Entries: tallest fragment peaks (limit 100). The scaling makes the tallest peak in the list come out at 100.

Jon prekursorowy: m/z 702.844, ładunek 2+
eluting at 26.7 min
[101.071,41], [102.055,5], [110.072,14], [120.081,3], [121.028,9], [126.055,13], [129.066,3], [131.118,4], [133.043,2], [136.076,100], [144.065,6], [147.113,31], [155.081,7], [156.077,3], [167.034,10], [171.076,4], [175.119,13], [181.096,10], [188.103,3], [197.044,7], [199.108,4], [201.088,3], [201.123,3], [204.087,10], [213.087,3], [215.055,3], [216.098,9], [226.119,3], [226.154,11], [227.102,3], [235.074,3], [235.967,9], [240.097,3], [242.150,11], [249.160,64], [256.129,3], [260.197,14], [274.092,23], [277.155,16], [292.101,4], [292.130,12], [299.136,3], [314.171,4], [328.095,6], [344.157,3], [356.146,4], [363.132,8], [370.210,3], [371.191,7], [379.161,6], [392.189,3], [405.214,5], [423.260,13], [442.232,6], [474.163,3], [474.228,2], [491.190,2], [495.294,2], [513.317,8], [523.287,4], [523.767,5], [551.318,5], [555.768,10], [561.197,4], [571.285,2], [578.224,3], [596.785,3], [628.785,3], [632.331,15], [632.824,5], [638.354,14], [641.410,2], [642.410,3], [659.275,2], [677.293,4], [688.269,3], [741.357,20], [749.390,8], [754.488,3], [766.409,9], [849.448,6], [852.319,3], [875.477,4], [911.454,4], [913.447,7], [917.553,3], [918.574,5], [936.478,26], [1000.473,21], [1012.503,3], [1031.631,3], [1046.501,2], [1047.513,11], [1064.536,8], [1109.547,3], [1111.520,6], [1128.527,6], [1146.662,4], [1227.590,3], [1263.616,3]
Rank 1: LYQSM[Oxidation]QSQYLK
How sure: high, 99%
Theoretical neutral mass: 1403.6755 Da
Intensity explained: 51%
Cleavages seen: 9 of 10
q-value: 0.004
Taxon: Canis lupus
Precursor neutral mass: 1403.673 Da
Stretches of unproven order: L1-Y2
Fragment assignments: 147.11 y1, 260.20 y2, 423.26 y3, 551.32 y4, 638.35 y5, 766.41 y6, 913.45 y7, 1000.47 y8, 1128.53 y9, 277.16 b2, 405.21 b3, 749.39 y6-NH3, 849.45 y7-CH4SO, 936.48 y8-CH4SO, 1064.54 y9-CH4SO, 1111.52 y9-NH3, 555.77 y9-H2O++, 474.23 b4-H2O, 249.16 a2, 344.16 internal QSQ, 363.13 internal QSM[Oxidation], 379.16 internal YQS, 491.19 internal QSM[Oxidation]Q, 101.07 Imm-Q, 136.08 Imm-Y

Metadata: Sample organism: Canis lupus familiaris. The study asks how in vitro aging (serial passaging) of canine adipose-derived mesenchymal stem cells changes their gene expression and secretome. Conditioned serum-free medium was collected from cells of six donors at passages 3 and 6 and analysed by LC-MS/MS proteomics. Sample conditions: strain: adipose-derived mesenchymal stem cells; material: secretome (conditioned culture medium); health: healthy donor; medium: serum-free DMEM low glucose, 48 h; extract: TCA/deoxycholate protein precipitation, trypsin digest. The enzyme used for digestion was trypsin. Acquisition was done on Q Exactive Plus.